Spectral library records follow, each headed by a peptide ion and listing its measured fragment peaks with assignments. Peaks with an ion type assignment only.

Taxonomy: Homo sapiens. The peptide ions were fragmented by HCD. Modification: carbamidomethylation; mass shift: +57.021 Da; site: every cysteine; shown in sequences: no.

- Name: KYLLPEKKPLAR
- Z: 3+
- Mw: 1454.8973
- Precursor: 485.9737
│ mass/charge │ rel_int │ assignment │
│ 136.076 │ 127 │ immonium Y │
│ 158.093 │ 122 │ y1-NH3 │
│ 175.120 │ 180 │ y1 │
│ 227.104 │ 100 │ internal-PE │
│ 228.651 │ 88 │ y4++ │
│ 249.161 │ 114 │ internal-YL-CO │
│ 257.198 │ 53 │ internal-KK │
│ 277.156 │ 205 │ internal-YL │
│ 292.697 │ 50 │ y5++ │
│ 355.199 │ 192 │ internal-PEK │
│ 356.745 │ 110 │ y6++ │
│ 388.222 │ 50 │ b3-NH3 │
│ 405.252 │ 46 │ b3 │
│ 456.295 │ 999 │ y4 │
│ 469.794 │ 607 │ y8++ │
│ 480.299 │ 249 │ precursor-NH3+++ │
│ 483.295 │ 123 │ internal-PEKK │
│ 490.341 │ 44 │ a4 │
│ 500.812 │ 48 │ b8++ │
│ 501.313 │ 68 │ b4-NH3 │
│ 518.335 │ 131 │ b4 │
│ 526.337 │ 195 │ y9++ │
│ 582.878 │ 223 │ y10++ │
│ 584.390 │ 220 │ y5 │
│ 664.411 │ 442 │ y11++ │
│ 712.485 │ 108 │ y6 │
│ 744.430 │ 62 │ b6 │
│ 841.528 │ 53 │ y7 │
│ 872.531 │ 68 │ b7 │
│ 938.581 │ 357 │ y8 │
│ 1051.668 │ 50 │ y9 │
How sure: confident, 99%